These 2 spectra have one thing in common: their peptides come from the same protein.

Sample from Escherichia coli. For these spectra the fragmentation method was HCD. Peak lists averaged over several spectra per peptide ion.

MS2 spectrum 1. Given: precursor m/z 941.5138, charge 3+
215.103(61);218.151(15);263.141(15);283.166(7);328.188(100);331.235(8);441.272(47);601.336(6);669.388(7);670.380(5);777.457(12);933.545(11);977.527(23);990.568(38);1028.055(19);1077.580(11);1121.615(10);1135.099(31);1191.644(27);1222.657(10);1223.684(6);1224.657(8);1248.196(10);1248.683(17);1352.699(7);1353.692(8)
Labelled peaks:
218.151  y2
331.235  y3
777.457  y7
933.545  y9
990.568  y10
1121.615  y11
1222.657  y12
977.527  y19++
1028.055  y20++
1077.580  y21++
1135.099  y22++
1191.644  y23++
1248.196  y24++
215.103  b2
328.188  b3
441.272  b4
669.388  b6
670.380  b6 isotope
1248.683  y24++ isotope
Suggested sequence: DVLLLDVTPLSLGIETMGGVMTTLIAK with a sodium ion in place of a proton (+21.982 Da); the site is not settled
Posterior probability: 99%

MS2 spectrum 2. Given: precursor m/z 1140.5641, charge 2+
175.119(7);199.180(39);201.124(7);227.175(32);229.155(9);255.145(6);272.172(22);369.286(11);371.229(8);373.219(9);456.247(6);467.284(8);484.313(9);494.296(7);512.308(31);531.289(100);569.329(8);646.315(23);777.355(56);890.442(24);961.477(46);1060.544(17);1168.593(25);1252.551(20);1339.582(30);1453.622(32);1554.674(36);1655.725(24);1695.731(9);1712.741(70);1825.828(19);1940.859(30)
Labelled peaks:
175.119  y1
272.172  y2
373.219  y3
531.289  y5
646.315  y6
777.355  y7
890.442  y8
961.477  y9
1060.544  y10
1655.725  y16
227.175  b2
512.308  b5
255.145  y2-NH3
494.296  b5-H2O
199.180  a2
484.313  a5
Suggested sequence: IIGIDLGTTNSC(diox)VAIMDGTTPR
Posterior probability: 98%

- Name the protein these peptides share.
  Chaperone protein DnaK (dnaK, P0A6Y8).

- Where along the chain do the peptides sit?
  IIGIDLGTTNSCVAIMDGTTPR (4-25), DVLLLDVTPLSLGIETMGGVMTTLIAK (388-414).

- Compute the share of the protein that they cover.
  The peptides include 49 of the 638 residues of the protein (8%).